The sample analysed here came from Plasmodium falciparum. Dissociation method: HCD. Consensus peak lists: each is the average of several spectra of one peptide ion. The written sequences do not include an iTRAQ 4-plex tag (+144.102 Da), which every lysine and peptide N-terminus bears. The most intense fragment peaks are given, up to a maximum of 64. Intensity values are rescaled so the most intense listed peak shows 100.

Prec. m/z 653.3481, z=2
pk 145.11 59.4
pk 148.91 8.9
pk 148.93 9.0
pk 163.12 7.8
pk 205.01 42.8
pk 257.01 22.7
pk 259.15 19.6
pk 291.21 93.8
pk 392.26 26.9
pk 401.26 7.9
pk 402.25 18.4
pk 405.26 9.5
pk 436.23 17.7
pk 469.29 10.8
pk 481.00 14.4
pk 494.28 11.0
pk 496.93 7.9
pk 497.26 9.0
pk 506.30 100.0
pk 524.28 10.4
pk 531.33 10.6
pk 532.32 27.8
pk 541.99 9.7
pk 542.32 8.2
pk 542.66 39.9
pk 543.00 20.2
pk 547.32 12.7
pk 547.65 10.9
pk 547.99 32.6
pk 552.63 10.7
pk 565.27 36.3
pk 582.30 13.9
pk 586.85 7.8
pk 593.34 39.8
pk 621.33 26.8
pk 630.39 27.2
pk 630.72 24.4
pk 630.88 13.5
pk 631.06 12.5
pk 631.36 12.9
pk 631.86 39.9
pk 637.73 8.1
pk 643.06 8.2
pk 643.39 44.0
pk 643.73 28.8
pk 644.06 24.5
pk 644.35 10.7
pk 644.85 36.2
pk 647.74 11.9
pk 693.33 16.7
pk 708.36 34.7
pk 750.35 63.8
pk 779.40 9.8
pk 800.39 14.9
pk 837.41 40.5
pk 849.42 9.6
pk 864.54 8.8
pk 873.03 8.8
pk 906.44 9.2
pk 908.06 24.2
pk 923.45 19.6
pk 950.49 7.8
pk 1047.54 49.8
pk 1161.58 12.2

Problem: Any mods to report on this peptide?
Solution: None to report.

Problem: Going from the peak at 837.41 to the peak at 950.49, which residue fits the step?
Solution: Taking the difference yields 113.08, in agreement with leucine or isoleucine (L/I), residue mass 113.08.

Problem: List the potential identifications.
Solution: {"NPLSEDSQK": 0.99}

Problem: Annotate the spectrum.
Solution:
m/z 145.11: cleaved tag
m/z 259.15: b1
m/z 291.21: y1
m/z 401.26: y2-H2O
m/z 402.25: y2-NH3
m/z 469.29: b3
m/z 506.30: y3
m/z 524.28: y8(2+)
m/z 621.33: y4
m/z 800.39: b6
m/z 837.41: y6
m/z 950.49: y7
m/z 1047.54: y8

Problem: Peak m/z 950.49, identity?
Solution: The ion y7 accounts for m/z 950.49: the last 7 residues (LSEDSQK), charge 1+.